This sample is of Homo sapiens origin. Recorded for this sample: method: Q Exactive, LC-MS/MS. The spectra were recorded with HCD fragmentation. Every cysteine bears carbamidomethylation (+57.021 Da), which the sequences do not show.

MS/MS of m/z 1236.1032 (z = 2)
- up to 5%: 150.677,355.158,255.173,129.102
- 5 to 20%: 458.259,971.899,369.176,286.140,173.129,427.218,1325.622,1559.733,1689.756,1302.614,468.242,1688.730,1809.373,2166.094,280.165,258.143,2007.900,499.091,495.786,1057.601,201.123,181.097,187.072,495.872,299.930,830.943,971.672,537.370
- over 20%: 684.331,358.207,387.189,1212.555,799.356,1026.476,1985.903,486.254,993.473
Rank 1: SLGEVPTVESFLGEGAVDPNDPNK
Est. probability: 90%
Protein match: Ras GTPase-activating-like protein IQGAP2 (IQGAP2, Q13576)
Precursor neutral mass: 2470.192 Da
Residues whose order the peaks leave open: S1-L2, P6-E9, S10-F11, G13-E14, G15-V17, P19-D21, P22-K24
Peak annotations: 358.207: y3; 684.331: y6; 799.356: y7; 1026.476: y10; 1212.555: y12; 1325.622: y13; 1559.733: y15; 993.473: y19 2+; 201.123: b2; 258.143: b3; 387.189: b4; 486.254: b5; 129.102: y1-H2O; 369.176: b4-H2O; 468.242: b5-H2O; 173.129: a2; 458.259: a5; 187.072: int. GE; 286.140: int. GEV; 427.218: int. EVPT